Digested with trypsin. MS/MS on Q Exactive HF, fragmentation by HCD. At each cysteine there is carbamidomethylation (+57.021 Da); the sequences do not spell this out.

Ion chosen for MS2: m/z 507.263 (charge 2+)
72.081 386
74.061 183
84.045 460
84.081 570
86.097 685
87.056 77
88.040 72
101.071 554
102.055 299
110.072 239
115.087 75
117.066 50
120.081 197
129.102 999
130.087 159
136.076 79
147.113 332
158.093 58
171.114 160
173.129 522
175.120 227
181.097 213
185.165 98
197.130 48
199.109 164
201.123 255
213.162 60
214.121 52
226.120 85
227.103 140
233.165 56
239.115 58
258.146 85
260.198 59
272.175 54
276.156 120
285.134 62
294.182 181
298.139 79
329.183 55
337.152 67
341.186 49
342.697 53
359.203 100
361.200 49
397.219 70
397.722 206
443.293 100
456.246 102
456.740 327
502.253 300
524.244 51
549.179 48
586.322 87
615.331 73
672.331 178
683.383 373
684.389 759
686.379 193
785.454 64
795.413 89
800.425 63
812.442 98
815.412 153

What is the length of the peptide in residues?
It contains 9 residues.

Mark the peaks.
147.113 y1 +K, 276.156 y2 +E, 502.253 y4 +PE, 615.331 y5 +L, 686.379 y6 +A, 815.412 y7 +E, 456.740 y8^2 +P, 199.109 b2 +TP, 129.102 y1-18, 130.087 y1-17, 258.146 y2-18, 181.097 b2-18, 74.061 a1, 171.114 a2, 298.139 internal PEA, 84.045 Imm-E-18, 84.081 Imm-K-17, 86.097 Imm-L/I, 102.055 Imm-E

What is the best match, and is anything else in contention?
TPEALPEEK, probability 99%

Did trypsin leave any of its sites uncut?
Missed cleavages: none.